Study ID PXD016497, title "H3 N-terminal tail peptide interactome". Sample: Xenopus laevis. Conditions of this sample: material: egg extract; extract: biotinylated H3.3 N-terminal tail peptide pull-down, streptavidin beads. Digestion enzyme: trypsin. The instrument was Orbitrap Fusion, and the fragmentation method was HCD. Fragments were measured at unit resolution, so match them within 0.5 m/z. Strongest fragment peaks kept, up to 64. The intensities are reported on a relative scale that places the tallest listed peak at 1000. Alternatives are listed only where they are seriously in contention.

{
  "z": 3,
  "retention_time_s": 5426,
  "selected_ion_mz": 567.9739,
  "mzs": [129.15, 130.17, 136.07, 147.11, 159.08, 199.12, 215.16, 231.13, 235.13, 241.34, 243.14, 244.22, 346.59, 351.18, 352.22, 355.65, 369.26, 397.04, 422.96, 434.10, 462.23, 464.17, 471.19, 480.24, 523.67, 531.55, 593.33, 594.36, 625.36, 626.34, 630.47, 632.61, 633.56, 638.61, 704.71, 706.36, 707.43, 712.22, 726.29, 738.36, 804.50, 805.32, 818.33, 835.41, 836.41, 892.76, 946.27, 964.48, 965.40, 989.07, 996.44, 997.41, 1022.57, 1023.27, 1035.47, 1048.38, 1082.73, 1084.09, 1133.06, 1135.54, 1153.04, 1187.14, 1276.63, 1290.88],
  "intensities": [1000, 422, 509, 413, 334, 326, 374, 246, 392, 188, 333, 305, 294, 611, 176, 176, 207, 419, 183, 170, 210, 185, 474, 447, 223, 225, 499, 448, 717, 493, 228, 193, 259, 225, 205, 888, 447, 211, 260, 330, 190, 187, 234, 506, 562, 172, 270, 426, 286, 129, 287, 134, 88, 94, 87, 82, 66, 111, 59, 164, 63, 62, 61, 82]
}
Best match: NKDLPGLEELLEGFK
Confidence: 99%
Molecular formula: C77H124N18O25
Mass error: +0.8 ppm
Matched intensity: 48%
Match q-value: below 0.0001
Interpreted peaks:
129.15: y1-18
147.11: y1
215.16: a2
243.14: b2
351.18: y3
352.22: y3 M+1
434.10: b8^2
462.23: y4-18
471.19: b4
480.24: y4
593.33: y5
625.36: b6
704.71: b13^2
706.36: y6
707.43: y6 M+1
738.36: b7
835.41: y7
964.48: y8
965.40: y8 M+1
996.44: b9
997.41: b9 M+1